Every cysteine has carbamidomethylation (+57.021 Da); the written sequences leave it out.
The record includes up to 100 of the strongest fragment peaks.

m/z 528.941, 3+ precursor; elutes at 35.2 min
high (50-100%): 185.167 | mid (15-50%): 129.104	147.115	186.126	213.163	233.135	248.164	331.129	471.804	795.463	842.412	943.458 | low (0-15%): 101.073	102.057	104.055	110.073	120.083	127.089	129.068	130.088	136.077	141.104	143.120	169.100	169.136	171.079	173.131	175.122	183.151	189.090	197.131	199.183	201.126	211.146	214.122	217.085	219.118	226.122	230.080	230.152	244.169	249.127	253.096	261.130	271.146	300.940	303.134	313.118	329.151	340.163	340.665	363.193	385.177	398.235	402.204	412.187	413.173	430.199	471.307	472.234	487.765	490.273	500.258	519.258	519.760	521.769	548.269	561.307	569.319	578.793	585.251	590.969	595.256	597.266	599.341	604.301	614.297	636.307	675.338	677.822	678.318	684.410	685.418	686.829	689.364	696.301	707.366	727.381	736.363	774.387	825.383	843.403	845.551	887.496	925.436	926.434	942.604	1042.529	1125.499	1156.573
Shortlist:
* LVTDNVTDINHDTK, confident
Theoretical neutral mass: 1583.7791 Da
Cleavages seen: 13 of 13
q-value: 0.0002
Fragment ions: 110.073: H immonium, 129.104: y1-H2O, 130.088: y1-NH3, 147.115: y1, 173.131: int VT-CO, 185.167: a2, 186.126: int NV-CO, 189.090: int TD-CO, 201.126: int VT, 213.163: b2, 214.122: int NV, 217.085: int TD, 230.080: int DN, 230.152: y2-H2O, 248.164: y2, 253.096: int HD, 313.118: int TDN-H2O, 329.151: int DNV, 331.129: int TDN, 363.193: y3, 430.199: int VTDN, 472.234: y8^2, 500.258: y4, 521.769: y9^2, 578.793: y10^2, 597.266: y5-NH3, 614.297: y5, 636.307: y11^2, 677.822: y12-H2O^2, 678.318: y12-NH3^2, 686.829: y12^2, 727.381: y6, 736.363: y13^2, 825.383: y7-NH3, 842.412: y7, 926.434: y8-NH3, 943.458: y8, 1042.529: y9, 1156.573: y10
Likely also present: M(+15.99)TAQHILVADEAAAK/3 at m/z 528.95, with 585.251: b5, 604.301: y6, 675.338: y7, 887.496: y9

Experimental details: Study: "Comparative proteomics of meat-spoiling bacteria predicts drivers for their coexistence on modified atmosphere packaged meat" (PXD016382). The sample: material: bacterial cells; medium: meat simulation medium; time: exponential growth phase. enzyme=trypsin. Note that the data were acquired on Q Exactive HF-X with HCD fragmentation.